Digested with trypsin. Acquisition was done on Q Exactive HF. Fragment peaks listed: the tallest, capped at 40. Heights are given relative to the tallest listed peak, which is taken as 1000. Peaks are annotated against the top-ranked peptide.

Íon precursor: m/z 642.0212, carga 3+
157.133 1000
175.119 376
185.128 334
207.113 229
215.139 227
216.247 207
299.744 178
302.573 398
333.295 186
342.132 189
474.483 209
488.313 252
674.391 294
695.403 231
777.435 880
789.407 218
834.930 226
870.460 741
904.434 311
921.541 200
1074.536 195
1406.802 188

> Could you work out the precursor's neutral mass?
Taking the proton mass 1.00728 off the m/z and then multiplying by 3 gives 1923.042 Da.

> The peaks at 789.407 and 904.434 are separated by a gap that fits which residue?
Between the peaks lies a gap of 115.027, matching aspartate (D), for which the residue mass is 115.027.

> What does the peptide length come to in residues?
It contains 18 residues.

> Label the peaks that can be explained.
157.133 a2 | 175.119 y1 | 185.128 b2 | 488.313 y4 | 674.391 y6 | 777.435 y14²⁺ | 789.407 y7 | 870.460 y16²⁺ | 904.434 y8 | 921.541 b9 | 1074.536 y10

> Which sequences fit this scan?
ALADIRPIAVDDADSIIR 0.99

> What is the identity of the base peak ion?
The ion a2 accounts for m/z 157.133: the first 2 residues (AL), charge 1+, minus CO.

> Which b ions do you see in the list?
b2 and b9.

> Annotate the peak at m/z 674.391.
m/z 674.391 is y6: the last 6 residues (ADSIIR), charge 1+.

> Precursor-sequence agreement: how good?
The calculated value is m/z 642.0215, and the resulting error is -0.4 ppm.